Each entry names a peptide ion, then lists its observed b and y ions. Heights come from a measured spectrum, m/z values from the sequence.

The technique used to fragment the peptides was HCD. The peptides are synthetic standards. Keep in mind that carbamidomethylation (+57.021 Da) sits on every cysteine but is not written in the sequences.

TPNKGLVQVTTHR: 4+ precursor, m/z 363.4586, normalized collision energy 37
'156.593': 7 <y2(2+)>
'175.119': 81 <y1>
'199.108': 5 <b2>
'207.116': 6 <y3(2+)>
'257.640': 9 <y4(2+)>
'307.174': 1 <y5(2+)>
'312.178': 40 <y2>
'355.713': 2 <b7(2+)>
'413.226': 60 <y3>
'441.246': 4 <b4>
'498.267': 7 <b5>
'514.273': 100 <y4>
'611.351': 12 <b6>
'613.342': 47 <y5>
'710.420': 2 <b7>
'741.400': 17 <y6>
'840.469': 4 <y7>
'1010.574': 5 <y9>

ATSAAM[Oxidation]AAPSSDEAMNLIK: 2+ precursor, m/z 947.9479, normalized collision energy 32
'147.113': 1 <y1>
'173.092': 2 <b2>
'260.197': 3 <y2>
'331.161': 5 <b4>
'402.198': 4 <b5>
'487.324': 5 <y4>
'549.234': 4 <b6>
'618.364': 5 <y5>
'620.271': 8 <b7>
'638.316': 1 <y12(2+)>
'689.401': 5 <y6>
'691.308': 6 <b8>
'818.444': 5 <y7>
'933.471': 1 <y8>
'1020.503': 4 <y9>
'1107.535': 5 <y10>
'1204.588': 100 <y11>
'1275.625': 22 <y12>
'1346.662': 17 <y13>
'1493.697': 6 <y14>
'1564.734': 3 <y15>

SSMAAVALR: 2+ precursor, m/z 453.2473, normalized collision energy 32
'175.071': 14 <b2>
'175.119': 16 <y1>
'288.203': 5 <y2>
'306.112': 7 <b3>
'359.240': 20 <y3>
'377.149': 4 <b4>
'448.186': 2 <b5>
'458.309': 33 <y4>
'529.346': 71 <y5>
'600.383': 100 <y6>
'731.423': 32 <y7>
'818.455': 3 <y8>

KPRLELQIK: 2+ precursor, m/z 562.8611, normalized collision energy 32
'147.113': 57 <y1>
'226.155': 2 <b2>
'260.197': 41 <y2>
'369.237': 10 <b6(2+)>
'372.237': 1 <y6(2+)>
'382.256': 4 <b3>
'388.255': 3 <y3>
'433.266': 80 <b7(2+)>
'450.287': 2 <y7(2+)>
'489.808': 28 <b8(2+)>
'495.340': 2 <b4>
'498.814': 16 <y8(2+)>
'501.340': 10 <y4>
'624.383': 20 <b5>
'737.467': 31 <b6>
'743.466': 4 <y6>
'865.525': 100 <b7>
'899.567': 3 <y7>
'978.609': 37 <b8>
'996.620': 18 <y8>

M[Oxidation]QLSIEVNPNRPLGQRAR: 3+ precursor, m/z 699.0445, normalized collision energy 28
'175.119': 4 <y1>
'276.101': 36 <b2>
'389.185': 29 <b3>
'399.241': 4 <y7(2+)>
'476.217': 7 <b4>
'582.839': 14 <y10(2+)>
'639.861': 11 <y11(2+)>
'689.395': 18 <y12(2+)>
'753.916': 39 <y13(2+)>
'810.458': 25 <y14(2+)>
'853.974': 100 <y15(2+)>
'910.516': 79 <y16(2+)>
'974.545': 4 <y17(2+)>

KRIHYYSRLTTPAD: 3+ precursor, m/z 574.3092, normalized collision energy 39
'134.045': 71 <y1>
'205.082': 14 <y2>
'268.177': 71 <b4(2+)>
'285.203': 22 <b2>
'302.135': 65 <y3>
'349.708': 33 <b5(2+)>
'398.287': 6 <b3>
'403.182': 6 <y4>
'431.240': 18 <b6(2+)>
'474.756': 6 <b7(2+)>
'535.346': 39 <b4>
'552.807': 47 <b8(2+)>
'609.349': 10 <b9(2+)>
'659.873': 31 <b10(2+)>
'698.410': 12 <b5>
'710.396': 100 <b11(2+)>
'758.923': 16 <b12(2+)>
'794.441': 12 <b13(2+)>
'860.447': 12 <y8>
'861.473': 12 <b6>
'948.505': 4 <b7>
'1023.511': 14 <y9>
'1186.574': 4 <y10>

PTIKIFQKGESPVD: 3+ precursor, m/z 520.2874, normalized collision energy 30
'134.045': 66 <y1>
'199.108': 15 <b2>
'233.113': 7 <y2>
'312.192': 7 <b3>
'330.166': 10 <y3>
'417.198': 2 <y4>
'440.287': 10 <b4>
'507.311': 2 <b9(2+)>
'553.371': 7 <b5>
'571.832': 12 <b10(2+)>
'615.348': 100 <b11(2+)>
'624.335': 5 <y11(2+)>
'663.874': 15 <b12(2+)>
'700.439': 7 <b6>
'713.409': 24 <b13(2+)>
'731.401': 7 <y13(2+)>
'828.498': 7 <b7>

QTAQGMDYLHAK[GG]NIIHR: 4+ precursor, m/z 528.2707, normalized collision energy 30
'156.593': 1 <y2(2+)>
'175.119': 15 <y1>
'213.135': 1 <y3(2+)>
'230.114': 7 <b2>
'269.677': 2 <y4(2+)>
'301.151': 11 <b3>
'312.178': 33 <y2>
'368.212': 5 <y8(3+)>
'425.262': 41 <y3>
'447.767': 3 <y6(2+)>
'460.262': 10 <y10(3+)>
'483.286': 11 <y7(2+)>
'486.231': 5 <b5>
'498.604': 9 <y11(3+)>
'538.346': 8 <y4>
'542.284': 8 <y12(3+)>
'551.815': 52 <y8(2+)>
'561.291': 18 <y13(3+)>
'608.357': 27 <y9(2+)>
'652.389': 14 <y5>
'689.889': 32 <y10(2+)>
'747.402': 100 <y11(2+)>
'812.922': 7 <y12(2+)>
'841.433': 41 <y13(2+)>
'894.527': 5 <y6>
'905.462': 2 <y14(2+)>
'965.564': 11 <y7>
'1102.623': 5 <y8>

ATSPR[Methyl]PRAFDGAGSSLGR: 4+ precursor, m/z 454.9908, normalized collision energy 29
'173.092': 3 <b2>
'175.119': 5 <y1>
'216.632': 4 <y4(2+)>
'232.140': 45 <y2>
'260.148': 1 <y5(2+)>
'345.224': 32 <y3>
'390.872': 1 <b11(3+)>
'432.257': 37 <y4>
'519.289': 12 <y5>
'548.957': 6 <y16(3+)>
'557.294': 39 <b10(2+)>
'576.310': 19 <y6>
'582.640': 9 <y17(3+)>
'585.804': 100 <b11(2+)>
'621.323': 39 <b12(2+)>
'649.834': 55 <b13(2+)>
'693.350': 13 <b14(2+)>
'736.866': 9 <b15(2+)>

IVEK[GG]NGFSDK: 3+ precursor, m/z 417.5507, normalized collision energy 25
'147.113': 31 <y1>
'213.160': 56 <b2>
'248.624': 5 <y4(2+)>
'262.140': 18 <y2>
'342.202': 4 <b3>
'349.172': 57 <y3>
'349.695': 4 <b5(2+)>
'455.225': 28 <y7(2+)>
'496.240': 34 <y4>
'519.746': 51 <y8(2+)>
'553.262': 67 <y5>
'569.280': 100 <y9(2+)>
'584.340': 5 <b4>
'667.305': 59 <y6>
'909.442': 23 <y7>
'1038.485': 6 <y8>

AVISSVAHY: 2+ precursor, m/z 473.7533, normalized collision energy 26
'171.113': 45 <b2>
'182.081': 20 <y1>
'284.197': 11 <b3>
'319.140': 17 <y2>
'371.229': 7 <b4>
'383.216': 5 <b8(2+)>
'388.701': 22 <y7(2+)>
'390.177': 9 <y3>
'438.235': 1 <y8(2+)>
'489.246': 6 <y4>
'576.278': 39 <y5>
'663.310': 92 <y6>
'765.425': 2 <b8>
'776.394': 100 <y7>
'875.462': 2 <y8>

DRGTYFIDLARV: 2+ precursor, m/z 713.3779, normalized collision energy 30
'118.086': 2 <y1>
'272.135': 8 <b2>
'274.187': 2 <y2>
'345.224': 3 <y3>
'427.214': 1 <b7(2+)>
'458.309': 49 <y4>
'484.727': 2 <b8(2+)>
'573.336': 4 <y5>
'654.838': 16 <b11(2+)>
'655.864': 100 <y11(2+)>
'686.420': 5 <y6>
'740.336': 2 <b6>
'833.488': 7 <y7>
'853.420': 7 <b7>
'968.447': 43 <b8>
'996.551': 5 <y8>
'1081.531': 3 <b9>
'1097.599': 3 <y9>
'1152.568': 3 <b10>
'1154.620': 10 <y10>